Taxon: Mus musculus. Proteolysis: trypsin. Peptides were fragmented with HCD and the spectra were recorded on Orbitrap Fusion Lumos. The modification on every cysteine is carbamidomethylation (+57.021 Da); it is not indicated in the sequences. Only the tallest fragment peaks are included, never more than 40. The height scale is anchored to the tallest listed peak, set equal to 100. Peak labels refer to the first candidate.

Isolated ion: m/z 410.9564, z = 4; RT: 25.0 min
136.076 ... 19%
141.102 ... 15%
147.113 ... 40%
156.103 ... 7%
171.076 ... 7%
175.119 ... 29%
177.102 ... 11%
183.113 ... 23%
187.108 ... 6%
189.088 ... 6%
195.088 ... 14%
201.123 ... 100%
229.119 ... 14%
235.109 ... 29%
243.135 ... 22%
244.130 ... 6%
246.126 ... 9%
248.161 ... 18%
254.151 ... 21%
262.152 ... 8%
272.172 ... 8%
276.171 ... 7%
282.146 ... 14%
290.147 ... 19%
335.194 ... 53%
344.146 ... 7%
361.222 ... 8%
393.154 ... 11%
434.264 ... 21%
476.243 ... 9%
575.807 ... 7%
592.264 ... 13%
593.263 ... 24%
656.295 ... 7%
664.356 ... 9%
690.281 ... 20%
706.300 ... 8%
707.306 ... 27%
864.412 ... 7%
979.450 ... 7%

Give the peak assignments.
y1: 147.113
a2: 201.123
b2: 229.119
y2: 248.161
y3: 335.194
b3: 344.146
y4: 434.264
y10^2: 575.807
y6: 664.356

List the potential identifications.
DLDFKDKDTEVSTK [99%]